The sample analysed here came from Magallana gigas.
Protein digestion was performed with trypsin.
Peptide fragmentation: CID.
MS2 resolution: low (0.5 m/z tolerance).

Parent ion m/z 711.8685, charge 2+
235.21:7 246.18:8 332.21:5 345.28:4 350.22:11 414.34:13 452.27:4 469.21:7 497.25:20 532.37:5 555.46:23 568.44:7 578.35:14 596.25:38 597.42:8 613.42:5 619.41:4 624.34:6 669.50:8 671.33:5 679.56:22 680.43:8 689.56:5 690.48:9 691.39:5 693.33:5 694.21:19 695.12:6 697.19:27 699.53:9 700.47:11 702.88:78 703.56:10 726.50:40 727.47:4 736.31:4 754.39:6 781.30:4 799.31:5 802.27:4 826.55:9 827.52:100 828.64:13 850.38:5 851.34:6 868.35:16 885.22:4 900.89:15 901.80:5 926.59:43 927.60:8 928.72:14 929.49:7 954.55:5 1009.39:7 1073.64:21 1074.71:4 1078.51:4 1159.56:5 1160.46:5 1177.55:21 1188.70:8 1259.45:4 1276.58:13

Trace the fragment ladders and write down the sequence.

The neutral mass of the precursor (m/z 711.8685, 2+) is 1421.722 Da.

y series | from C-terminus | start H2O + H+ (19.018):
y2 246.18: +227.16 = a gap that fits A + R, or K/Q + V, or L/I + N (order open)
y3 345.28: +99.10 = V
y5 555.46: +210.18 = a gap that fits L/I + P (order open)
y6 669.50: +114.04 = N
y7 726.50: +57.00 = G
y8 827.52: +101.02 = T
y9 926.59: +99.07 = V
y10 1073.64: +147.05 = F
y11 1188.70: +115.06 = D
Last y ion to whole peptide (MH+): 234.03 = a gap of unknown composition

Series: b; read from: N-terminus; start: a proton (1.007):
b ion 235.21: +234.20 = a gap of unknown composition
b ion 350.22: +115.01 = D
b ion 497.25: +147.03 = F
b ion 596.25: +99.00 = V
b ion 697.19: +100.94 = T
b ion 754.39: +57.20 = G
b ion 868.35: +113.96 = N
b ion 1078.51: +210.16 = a gap that fits L/I + P (order open)
b ion 1177.55: +99.04 = V
b ion 1276.58: +99.03 = V
Last b -> MH+ - H2O (whole peptide): 128.14 = K/Q

Putting the steps together: {234.20}DFVTGN{210.16}VV(K/Q). This is not a full sequence.

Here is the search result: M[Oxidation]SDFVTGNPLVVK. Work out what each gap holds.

M[Oxidation]S accounts for the 234.20 gap (calc. 234.067).
PL accounts for the 210.16 gap (calc. 210.137).
Its calculated mass is 1421.722 Da, and the precursor gives 1421.722.

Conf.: very high, 99%
Fragment ions: 246.18 [y2], 345.28 [y3], 555.46 [y5], 669.50 [y6], 726.50 [y7], 827.52 [y8], 414.34 [y8(2+)], 926.59 [y9], 1073.64 [y10], 1188.70 [y11], 235.21 [b2], 350.22 [b3], 497.25 [b4], 596.25 [b5], 697.19 [b6], 754.39 [b7], 868.35 [b8], 1078.51 [b10], 1177.55 [b11], 1276.58 [b12], 332.21 [b3-H2O], 578.35 [b5-H2O], 736.31 [b7-H2O], 850.38 [b8-H2O], 851.34 [b8-NH3], 1159.56 [b11-H2O], 1160.46 [b11-NH3], 469.21 [a4], 702.88 [precursor-H2O(2+)], 597.42 [b5+i], 727.47 [y7+i], 828.64 [y8+i], 927.60 [y9+i], 1074.71 [y10+i]